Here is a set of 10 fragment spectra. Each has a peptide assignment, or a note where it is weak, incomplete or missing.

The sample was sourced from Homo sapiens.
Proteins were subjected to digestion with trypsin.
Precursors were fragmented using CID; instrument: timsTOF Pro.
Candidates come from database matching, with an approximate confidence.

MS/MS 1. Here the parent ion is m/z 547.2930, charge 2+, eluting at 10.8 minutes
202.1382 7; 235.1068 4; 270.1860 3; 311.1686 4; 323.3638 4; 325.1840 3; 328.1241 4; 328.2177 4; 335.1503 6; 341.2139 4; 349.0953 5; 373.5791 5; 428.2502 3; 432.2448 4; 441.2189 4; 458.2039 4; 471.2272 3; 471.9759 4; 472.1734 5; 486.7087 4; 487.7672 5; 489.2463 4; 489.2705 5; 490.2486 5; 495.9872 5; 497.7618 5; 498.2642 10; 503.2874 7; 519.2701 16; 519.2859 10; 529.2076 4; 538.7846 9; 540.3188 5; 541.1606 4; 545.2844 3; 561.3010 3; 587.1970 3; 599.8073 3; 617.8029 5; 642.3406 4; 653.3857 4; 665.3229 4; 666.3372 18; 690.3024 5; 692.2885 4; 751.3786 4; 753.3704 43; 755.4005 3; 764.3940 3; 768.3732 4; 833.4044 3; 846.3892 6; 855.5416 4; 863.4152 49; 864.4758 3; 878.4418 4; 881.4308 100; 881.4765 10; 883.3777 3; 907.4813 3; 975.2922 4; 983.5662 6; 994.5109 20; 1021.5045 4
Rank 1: VIQSVAN[Deamidated]YAK
Est. probability: 0.30
Matched peaks: int(YA) (235.11), b3 (341.21), b4 (428.25), y8^2+ (441.22), y9-NH3^2+ (489.25), y9^2+ (497.76), precursor-NH3^2+ (538.78), y6 (666.34), y7 (753.37), y8-H2O (863.42), y8 (881.43), y9 (994.51)

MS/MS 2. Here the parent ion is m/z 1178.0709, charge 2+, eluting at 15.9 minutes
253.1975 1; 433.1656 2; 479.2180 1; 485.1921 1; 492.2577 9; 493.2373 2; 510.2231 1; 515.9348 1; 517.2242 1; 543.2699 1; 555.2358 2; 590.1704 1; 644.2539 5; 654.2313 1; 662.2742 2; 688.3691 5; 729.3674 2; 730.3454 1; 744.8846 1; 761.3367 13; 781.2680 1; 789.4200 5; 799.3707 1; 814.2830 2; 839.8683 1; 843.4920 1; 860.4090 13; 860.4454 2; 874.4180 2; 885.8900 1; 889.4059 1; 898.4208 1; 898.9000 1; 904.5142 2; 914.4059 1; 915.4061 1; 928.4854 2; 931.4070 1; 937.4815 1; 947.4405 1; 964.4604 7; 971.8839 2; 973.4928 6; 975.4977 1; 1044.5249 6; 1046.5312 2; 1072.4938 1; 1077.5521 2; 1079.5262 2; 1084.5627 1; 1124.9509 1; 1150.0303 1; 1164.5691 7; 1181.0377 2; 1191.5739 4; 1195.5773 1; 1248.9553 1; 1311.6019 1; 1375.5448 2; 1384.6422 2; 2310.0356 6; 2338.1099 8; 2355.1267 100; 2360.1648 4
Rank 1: W[Dioxidation]VDTQVVLAM[Oxidation]PYDTPVPGYR
Est. probability: 0.85
Chemical formula: C107H159N25O33S; Theoretical neutral mass: 2354.1253 Da; Precursor mass error: +0.8 ppm
Matched peaks: b3 (433.17), y4 (492.26), b5-H2O (644.25), b5 (662.27), y6 (688.37), b6 (761.34), y7 (789.42), b7 (860.41), b8 (973.49), b9 (1044.52), y10 (1164.57), b10 (1191.57), y11 (1311.60), precursor (2355.13)

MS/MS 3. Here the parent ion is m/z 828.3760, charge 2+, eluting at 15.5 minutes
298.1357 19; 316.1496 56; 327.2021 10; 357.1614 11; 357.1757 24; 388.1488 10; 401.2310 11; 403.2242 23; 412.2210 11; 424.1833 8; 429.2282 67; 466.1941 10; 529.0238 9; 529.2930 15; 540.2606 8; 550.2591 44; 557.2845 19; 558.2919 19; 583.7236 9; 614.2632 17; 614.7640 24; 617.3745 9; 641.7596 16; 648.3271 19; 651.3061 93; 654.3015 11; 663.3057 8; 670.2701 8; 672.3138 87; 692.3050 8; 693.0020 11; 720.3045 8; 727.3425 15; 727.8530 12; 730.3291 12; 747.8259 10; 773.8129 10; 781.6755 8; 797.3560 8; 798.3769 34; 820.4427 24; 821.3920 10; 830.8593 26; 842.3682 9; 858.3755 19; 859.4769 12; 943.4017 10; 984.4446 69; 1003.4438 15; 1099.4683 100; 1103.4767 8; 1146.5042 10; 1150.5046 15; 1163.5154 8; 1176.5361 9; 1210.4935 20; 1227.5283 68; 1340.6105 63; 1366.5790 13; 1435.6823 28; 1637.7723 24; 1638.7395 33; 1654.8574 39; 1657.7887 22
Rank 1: none found

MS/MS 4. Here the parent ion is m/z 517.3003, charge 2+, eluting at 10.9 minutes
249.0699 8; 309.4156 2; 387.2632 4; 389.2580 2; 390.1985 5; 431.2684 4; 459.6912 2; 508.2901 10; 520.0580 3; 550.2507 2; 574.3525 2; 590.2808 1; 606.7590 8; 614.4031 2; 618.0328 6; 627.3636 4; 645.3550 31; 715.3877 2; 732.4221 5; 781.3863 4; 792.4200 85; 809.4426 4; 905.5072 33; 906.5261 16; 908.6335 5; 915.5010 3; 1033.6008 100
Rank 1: KLFAEAVQK
Est. probability: 0.35
Other possibilities: KLFEELVR, 0.10
Matched peaks for the leading candidate: b3 (389.26), y6 (645.36), y7 (792.42), y8 (905.51), precursor (1033.60)

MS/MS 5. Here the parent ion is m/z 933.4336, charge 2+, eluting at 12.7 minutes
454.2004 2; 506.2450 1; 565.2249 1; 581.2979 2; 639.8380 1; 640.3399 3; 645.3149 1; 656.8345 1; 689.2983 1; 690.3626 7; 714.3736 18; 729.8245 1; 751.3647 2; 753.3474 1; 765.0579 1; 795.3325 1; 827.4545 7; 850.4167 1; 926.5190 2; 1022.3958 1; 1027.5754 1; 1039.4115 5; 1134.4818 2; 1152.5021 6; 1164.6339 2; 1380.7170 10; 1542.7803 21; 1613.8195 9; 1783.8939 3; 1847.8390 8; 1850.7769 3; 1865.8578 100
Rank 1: TC[Trioxidation]AYTNHTVLPEALER
Est. probability: 0.90
Chemical formula: C78H124N22O29S; Theoretical neutral mass: 1864.8625 Da; Precursor mass error: -5.3 ppm
Matched peaks: int(TNHT) (454.20), y11^2+ (639.84), y12^2+ (690.36), y6 (714.37), y7 (827.45), y8 (926.52), b9-NH3 (1022.40), y9 (1027.58), b9 (1039.41), b10-H2O (1134.48), b10 (1152.50), y10 (1164.63), y13 (1542.78), y14 (1613.82), precursor (1865.86)

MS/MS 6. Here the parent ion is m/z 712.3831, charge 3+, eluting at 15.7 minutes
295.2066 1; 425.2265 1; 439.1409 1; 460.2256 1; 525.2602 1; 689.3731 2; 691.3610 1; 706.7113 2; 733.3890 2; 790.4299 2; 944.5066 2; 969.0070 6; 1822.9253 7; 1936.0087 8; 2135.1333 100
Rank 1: AKLDELE[Methyl]GALHQAKEELAR
Est. probability: 0.30
Matched peaks: precursor-NH3^3+ (706.71), y13^2+ (733.39), y8 (944.51), y16 (1822.93), y17 (1936.01), precursor (2135.13)

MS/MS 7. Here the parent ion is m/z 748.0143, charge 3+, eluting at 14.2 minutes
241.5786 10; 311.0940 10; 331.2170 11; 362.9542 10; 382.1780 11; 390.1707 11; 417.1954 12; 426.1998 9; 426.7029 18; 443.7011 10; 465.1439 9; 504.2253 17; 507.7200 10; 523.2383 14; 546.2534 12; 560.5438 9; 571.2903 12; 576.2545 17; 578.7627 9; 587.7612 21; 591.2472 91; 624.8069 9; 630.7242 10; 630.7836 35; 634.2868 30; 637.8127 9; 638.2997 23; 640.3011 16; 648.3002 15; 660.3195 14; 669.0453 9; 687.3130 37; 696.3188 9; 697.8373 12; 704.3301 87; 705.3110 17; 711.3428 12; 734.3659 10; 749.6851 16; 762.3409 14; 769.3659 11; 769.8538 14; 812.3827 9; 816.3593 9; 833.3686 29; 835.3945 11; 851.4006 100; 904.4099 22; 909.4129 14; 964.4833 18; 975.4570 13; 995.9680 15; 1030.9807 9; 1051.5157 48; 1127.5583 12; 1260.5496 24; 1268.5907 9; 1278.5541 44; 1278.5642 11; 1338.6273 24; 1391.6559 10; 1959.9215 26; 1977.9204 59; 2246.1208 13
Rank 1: none found

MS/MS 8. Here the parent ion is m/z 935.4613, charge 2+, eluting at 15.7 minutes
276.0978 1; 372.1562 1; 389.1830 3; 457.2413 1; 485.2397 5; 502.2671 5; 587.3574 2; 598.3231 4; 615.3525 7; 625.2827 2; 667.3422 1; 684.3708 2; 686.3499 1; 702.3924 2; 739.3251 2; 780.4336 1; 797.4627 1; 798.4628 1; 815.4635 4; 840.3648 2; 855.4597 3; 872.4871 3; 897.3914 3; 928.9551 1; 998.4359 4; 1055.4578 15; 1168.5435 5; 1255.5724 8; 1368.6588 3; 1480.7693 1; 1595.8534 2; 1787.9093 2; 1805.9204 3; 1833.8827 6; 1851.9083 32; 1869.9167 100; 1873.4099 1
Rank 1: M[Oxidation]LQLLSNC[Carbamidomethyl]PAETAHLR
Est. probability: 0.90
Chemical formula: C78H132N24O25S2; Theoretical neutral mass: 1868.9237 Da; Precursor mass error: -8.4 ppm
Matched peaks: b3-NH3 (372.16), b3 (389.18), b4-NH3 (485.24), b4 (502.27), a5 (587.36), b5-NH3 (598.32), b5 (615.35), b6-H2O (684.37), y10 (1168.54), y11 (1255.57), y12 (1368.66), precursor (1869.92)

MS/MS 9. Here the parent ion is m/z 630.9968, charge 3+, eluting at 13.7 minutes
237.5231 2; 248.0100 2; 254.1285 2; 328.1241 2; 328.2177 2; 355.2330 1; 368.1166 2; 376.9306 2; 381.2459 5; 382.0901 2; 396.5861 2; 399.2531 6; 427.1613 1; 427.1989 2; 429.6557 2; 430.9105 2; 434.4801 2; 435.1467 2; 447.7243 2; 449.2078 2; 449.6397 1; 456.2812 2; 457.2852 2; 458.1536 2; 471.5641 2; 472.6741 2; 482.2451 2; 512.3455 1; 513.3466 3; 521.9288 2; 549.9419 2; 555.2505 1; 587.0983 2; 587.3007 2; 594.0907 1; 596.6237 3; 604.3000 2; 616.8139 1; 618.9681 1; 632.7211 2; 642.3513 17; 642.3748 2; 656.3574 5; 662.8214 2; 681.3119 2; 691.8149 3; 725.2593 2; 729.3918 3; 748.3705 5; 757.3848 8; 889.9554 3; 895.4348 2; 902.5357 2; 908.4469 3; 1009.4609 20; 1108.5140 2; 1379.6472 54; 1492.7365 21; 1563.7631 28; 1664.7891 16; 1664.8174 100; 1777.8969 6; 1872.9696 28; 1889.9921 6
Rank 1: LITAIGDVVN[Deamidated]HDPVVGDR
Est. probability: 0.98
Chemical formula: C82H135N23O28; Theoretical neutral mass: 1889.9847 Da; Precursor mass error: -8.5 ppm
Matched peaks: b3 (328.22), int(N[Deamidated]HD) (368.12), b4-H2O (381.25), b4 (399.25), y8^2+ (447.72), int(HDPV) (449.21), b5 (512.35), y15^3+ (521.93), y11^2+ (604.30), b12-NH3^2+ (616.81), y6 (642.35), y13-H2O^2+ (681.31), y7 (757.38), y9 (1009.46), y10 (1108.51), y13 (1379.65), y14 (1492.74), y15 (1563.76), y16 (1664.82), y17 (1777.90)

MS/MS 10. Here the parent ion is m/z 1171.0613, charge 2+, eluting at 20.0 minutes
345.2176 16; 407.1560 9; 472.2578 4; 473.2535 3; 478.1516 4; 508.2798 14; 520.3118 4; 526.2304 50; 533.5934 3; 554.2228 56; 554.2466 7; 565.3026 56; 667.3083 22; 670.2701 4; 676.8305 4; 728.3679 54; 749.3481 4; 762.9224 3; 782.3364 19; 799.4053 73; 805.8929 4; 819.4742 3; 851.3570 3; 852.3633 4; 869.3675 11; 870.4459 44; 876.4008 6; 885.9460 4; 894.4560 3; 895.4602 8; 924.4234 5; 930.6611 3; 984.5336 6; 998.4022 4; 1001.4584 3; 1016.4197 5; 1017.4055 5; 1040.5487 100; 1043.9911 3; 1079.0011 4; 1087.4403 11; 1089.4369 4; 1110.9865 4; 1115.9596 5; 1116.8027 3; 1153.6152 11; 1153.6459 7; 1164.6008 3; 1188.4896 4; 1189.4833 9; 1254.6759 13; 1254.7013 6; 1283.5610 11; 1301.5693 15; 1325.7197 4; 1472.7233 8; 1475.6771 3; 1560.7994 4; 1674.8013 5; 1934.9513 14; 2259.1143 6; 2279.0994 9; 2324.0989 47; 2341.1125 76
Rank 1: LAAC[Trioxidation]FLDSM[Oxidation]ATLGLAAYGYGIR
Est. probability: 0.85
Chemical formula: C103H161N25O33S2; Theoretical neutral mass: 2340.1130 Da; Precursor mass error: -2.1 ppm
Matched peaks: b4 (407.16), y4 (508.28), a5 (526.23), b5 (554.22), y5 (565.30), b6 (667.31), y6 (728.37), b7 (782.34), y7 (799.41), b8-H2O (851.36), b8-H2O iso1 (852.36), b8 (869.37), y8 (870.45), y17-NH3^2+ (885.95), y17^2+ (894.46), b9-H2O (998.40), b9 (1016.42), y10 (1040.55), y20^2+ (1079.00), b10 (1087.44), y11 (1153.65), b11 (1188.49), y12 (1254.68), b12-H2O (1283.56), b12 (1301.57), y13 (1325.72), y16 (1674.80), y18 (1934.95), precursor (2341.11)